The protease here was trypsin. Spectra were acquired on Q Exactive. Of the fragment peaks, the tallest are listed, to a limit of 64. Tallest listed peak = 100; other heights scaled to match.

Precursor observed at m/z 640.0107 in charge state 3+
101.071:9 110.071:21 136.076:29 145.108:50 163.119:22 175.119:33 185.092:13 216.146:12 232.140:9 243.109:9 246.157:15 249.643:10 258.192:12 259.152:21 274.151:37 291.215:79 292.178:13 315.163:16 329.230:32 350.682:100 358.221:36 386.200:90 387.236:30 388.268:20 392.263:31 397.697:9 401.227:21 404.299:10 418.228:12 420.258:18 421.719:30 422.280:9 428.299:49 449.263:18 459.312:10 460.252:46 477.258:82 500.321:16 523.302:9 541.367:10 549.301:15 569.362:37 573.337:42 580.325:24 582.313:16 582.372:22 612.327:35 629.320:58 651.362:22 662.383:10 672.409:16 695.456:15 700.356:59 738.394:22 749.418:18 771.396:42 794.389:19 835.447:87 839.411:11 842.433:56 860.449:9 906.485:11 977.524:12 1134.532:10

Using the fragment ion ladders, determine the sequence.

The precursor appears at m/z 640.0107 with charge 3+; its neutral mass is 1917.010 Da.

y series | from C-terminus | start H2O + H+ (19.018):
y1 291.215: +272.197 = K(+144.10)
y2 392.263: +101.048 = T
y3 523.302: +131.039 = M
y4 580.325: +57.023 = G
y5 651.362: +71.037 = A
y6 738.394: +87.032 = S
y7 835.447: +97.053 = P
y8 906.485: +71.038 = A
y9 977.524: +71.039 = A
From the final y ion to the whole peptide (MH+): 940.49 = residues not identified by this step

The b ladder begins at 1.007 (a proton) and is read from the N-terminus:
b1 216.146: +215.139 = A with the terminal +144.10
b? 401.227: +185.081 = a gap (could be A + N, or G + Q, in either order)
b? 629.320: +228.093 = a gap (could be D + L/I, or E + V, or M + P, or N + N, in either order)
b? 700.356: +71.036 = A
b? 771.396: +71.040 = A
b? 842.433: +71.037 = A

Across the two ladders, b 842.433 to the complement of y 977.524: 99.07 = V

That gives [+144.1021]-A[185.081][228.093]AAAVAAPSAGMTK[+144.1021]; these steps do not settle the rest.

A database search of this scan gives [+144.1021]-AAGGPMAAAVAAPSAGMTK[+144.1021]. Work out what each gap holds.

185.081 Da is AGG, whose residues add up to 185.080.
228.093 Da is PM, whose residues add up to 228.093.
Calculated mass 1917.006 Da; observed 1917.010 Da.

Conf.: almost certain, 99%
What each peak is: 291.22 [y1] | 392.26 [y2] | 523.30 [y3] | 580.33 [y4] | 651.36 [y5] | 738.39 [y6] | 835.45 [y7] | 418.23 [y7^2] | 906.49 [y8] | 977.52 [y9] | 216.15 [b1] | 401.23 [b4] | 629.32 [b6] | 700.36 [b7] | 771.40 [b8] | 842.43 [b9] | 145.11 [intact tag]